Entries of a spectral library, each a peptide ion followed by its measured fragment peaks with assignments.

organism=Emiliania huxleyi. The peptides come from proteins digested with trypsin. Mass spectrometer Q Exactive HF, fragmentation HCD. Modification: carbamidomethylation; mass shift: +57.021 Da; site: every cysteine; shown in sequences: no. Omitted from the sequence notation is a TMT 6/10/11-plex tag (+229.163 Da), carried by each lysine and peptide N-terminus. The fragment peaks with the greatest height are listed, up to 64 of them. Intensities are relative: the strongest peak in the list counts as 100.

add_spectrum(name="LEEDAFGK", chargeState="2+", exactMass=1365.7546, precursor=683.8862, msms=[(110.072, 3), (115.087, 1), (120.081, 5, "imm F"), (136.076, 5), (158.093, 2), (159.092, 2), (173.150, 8), (175.119, 6), (175.157, 2), (176.160, 5), (183.056, 3), (186.153, 7), (187.108, 2), (188.160, 10), (200.082, 2), (213.087, 2), (226.119, 1), (229.167, 4), (230.170, 100, "intact tag"), (247.197, 3), (248.181, 10), (255.109, 2), (272.172, 3), (273.213, 4), (301.207, 3), (301.244, 2), (313.244, 2), (315.260, 15, "a1"), (317.203, 2), (329.239, 2), (343.255, 19, "b1"), (345.198, 7), (376.276, 17, "y1"), (386.260, 1), (400.276, 1), (416.271, 2, "y2-NH3"), (433.298, 10, "y2"), (442.323, 3), (444.302, 4, "a2"), (457.297, 2), (463.307, 1), (464.271, 2), (472.297, 12, "b2"), (473.329, 12), (492.266, 2), (536.308, 2), (573.346, 2, "a3"), (580.366, 5, "y3"), (584.361, 2), (593.314, 2), (601.340, 4, "b3"), (621.308, 3), (651.403, 13, "y4"), (716.367, 18, "b4"), (746.444, 3), (766.431, 2, "y5"), (787.404, 4, "b5"), (893.464, 2), (895.473, 2, "y6"), (906.479, 1, "a6"), (932.460, 1), (934.472, 2, "b6"), (1024.516, 2, "y7"), (1209.634, 4)])
Certainty: 99%

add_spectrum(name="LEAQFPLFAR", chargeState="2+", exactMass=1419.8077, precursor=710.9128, msms=[(102.055, 3, "imm E"), (103.055, 3), (110.072, 4), (115.087, 4), (116.071, 4), (120.081, 43, "imm F"), (136.076, 15), (141.102, 3), (155.082, 8), (158.093, 10, "y1-NH3"), (159.077, 3), (159.092, 6), (167.082, 4), (169.097, 4), (169.134, 4), (173.150, 6), (175.119, 20, "y1"), (176.160, 6), (183.113, 3), (183.149, 11), (185.092, 3), (186.153, 7), (188.160, 9), (191.118, 4), (197.129, 4), (201.124, 3), (211.144, 10), (212.103, 4), (213.087, 5), (215.139, 5), (227.103, 3), (229.167, 5), (230.171, 100, "intact tag"), (247.197, 4), (248.181, 12), (256.130, 4), (273.213, 4), (301.208, 8), (315.260, 12, "a1"), (317.203, 3), (343.255, 16, "b1"), (358.213, 5, "int. FPL"), (372.282, 3), (376.199, 4, "y3-NH3"), (376.276, 32), (400.276, 8), (444.302, 4, "a2"), (447.313, 7), (472.297, 14, "b2"), (473.329, 5), (475.345, 3), (543.335, 8, "b3"), (560.361, 5), (584.361, 3), (603.362, 5, "y5"), (643.398, 3, "a4"), (646.340, 6), (671.393, 20, "b4"), (790.468, 3, "a5"), (811.488, 3), (818.462, 9, "b5"), (949.528, 7, "y8"), (1078.570, 4, "y9"), (1405.085, 3)])
Certainty: 99%

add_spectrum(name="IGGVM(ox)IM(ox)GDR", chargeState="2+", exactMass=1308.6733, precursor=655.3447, msms=[(112.087, 4, "imm R-NH3"), (115.087, 3), (116.071, 5), (120.081, 3), (136.076, 5), (157.109, 3, "y1-H2O"), (158.093, 13, "y1-NH3"), (159.100, 3), (173.150, 7), (175.119, 54, "y1"), (176.160, 5), (186.153, 8), (188.160, 9), (229.167, 5), (230.170, 100, "intact tag"), (233.129, 9), (248.181, 4), (261.124, 4), (273.119, 3, "y2-NH3"), (273.213, 4), (315.260, 16, "a1"), (321.156, 3), (330.141, 3, "y3-NH3"), (343.254, 13, "b1"), (345.197, 12), (347.168, 4, "y3"), (365.239, 10), (376.276, 8), (393.234, 10), (400.276, 6, "b2"), (413.178, 3), (418.209, 6), (433.220, 4), (435.235, 4), (457.298, 9, "b3"), (458.282, 4), (473.329, 12), (492.257, 3), (512.307, 3), (528.371, 18, "a4"), (540.302, 6), (556.366, 14, "b4"), (563.317, 3), (572.325, 5), (591.346, 49), (615.834, 2), (623.328, 9), (623.349, 3, "p-CH4SO(2+)"), (639.403, 12, "b5-CH4SO"), (641.350, 4), (710.371, 3), (724.493, 5), (728.381, 4), (738.471, 3), (752.487, 3, "b6-CH4SO"), (811.419, 4), (839.438, 10), (853.420, 4), (952.522, 3), (1007.575, 5), (1024.557, 4), (1026.568, 7), (1088.517, 3), (1091.529, 3)])
Certainty: 99%

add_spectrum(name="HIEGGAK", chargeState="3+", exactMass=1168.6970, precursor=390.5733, msms=[(101.071, 3), (102.055, 11, "imm E"), (110.072, 23, "imm H"), (112.087, 4), (115.087, 3), (116.071, 5), (120.081, 4), (143.118, 4), (158.093, 11), (159.092, 6), (169.061, 3), (170.060, 6), (170.121, 12), (173.150, 11), (175.119, 36), (175.156, 4), (176.160, 7), (184.118, 4, "b1(2+)"), (186.153, 4), (188.160, 6), (196.588, 4), (229.167, 4), (230.170, 100, "intact tag"), (235.083, 3), (247.197, 3), (248.181, 39), (252.110, 3), (253.097, 3), (263.192, 5), (273.213, 5), (283.697, 3), (292.702, 6), (299.692, 11), (300.194, 26), (331.218, 3), (339.234, 19, "a1"), (345.197, 28), (358.715, 7), (359.213, 11), (367.229, 58, "b1"), (376.276, 30, "y1"), (377.239, 5), (409.195, 4), (414.292, 4), (416.271, 8), (426.221, 7), (430.251, 5), (433.298, 13), (444.266, 14), (447.313, 10, "y2"), (460.277, 3), (473.329, 3), (478.287, 4), (480.313, 7, "b2"), (488.256, 7), (504.335, 5, "y3"), (530.351, 4), (561.356, 12, "y4"), (573.308, 5), (623.328, 5), (623.416, 8), (625.428, 7), (630.330, 6), (672.388, 3, "y5-H2O")])
Certainty: 99%